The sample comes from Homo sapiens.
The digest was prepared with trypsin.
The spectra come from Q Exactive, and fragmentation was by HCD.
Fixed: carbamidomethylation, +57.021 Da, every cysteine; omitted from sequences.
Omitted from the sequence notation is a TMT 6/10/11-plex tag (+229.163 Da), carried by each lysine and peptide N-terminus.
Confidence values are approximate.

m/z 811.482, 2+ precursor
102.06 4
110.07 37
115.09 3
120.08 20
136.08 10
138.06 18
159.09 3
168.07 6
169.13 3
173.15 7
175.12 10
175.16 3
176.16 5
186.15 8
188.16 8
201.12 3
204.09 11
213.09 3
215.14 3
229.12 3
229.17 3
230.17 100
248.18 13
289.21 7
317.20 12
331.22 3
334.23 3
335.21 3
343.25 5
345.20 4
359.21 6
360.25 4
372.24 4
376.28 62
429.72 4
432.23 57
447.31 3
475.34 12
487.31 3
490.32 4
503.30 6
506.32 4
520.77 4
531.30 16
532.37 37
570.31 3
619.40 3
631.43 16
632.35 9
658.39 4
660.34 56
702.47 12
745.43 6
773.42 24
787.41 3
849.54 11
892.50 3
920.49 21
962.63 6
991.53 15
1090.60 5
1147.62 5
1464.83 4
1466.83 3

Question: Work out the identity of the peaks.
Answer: Imm-E = 102.06, Imm-F = 120.08, internal VE-CO = 201.12, internal VE = 229.12, intact tag = 230.17, a1 = 289.21, b1 = 317.20, y1 = 376.28, b2 = 432.23, y2 = 475.34, a3 = 503.30, b3 = 531.30, y3 = 532.37, y4 = 631.43, a4 = 632.35, b4 = 660.34, y5 = 702.47, a5 = 745.43, b5 = 773.42, y6 = 849.54, a6 = 892.50, b6 = 920.49, y7 = 962.63, b7 = 991.53, b8 = 1090.60, b9 = 1147.62

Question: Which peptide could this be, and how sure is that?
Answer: {"SDVEIFAVGVK": "99%"}

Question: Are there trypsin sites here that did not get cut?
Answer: No missed sites.

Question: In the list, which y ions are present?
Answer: y1, y2, y3, y4, y5, y6 and y7.

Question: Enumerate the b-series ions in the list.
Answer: b1, b2, b3, b4, b5, b6, b7, b8 and b9.

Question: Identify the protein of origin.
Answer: Collagen alpha-1(XII) chain (COL12A1, Q99715), residues 567 to 577.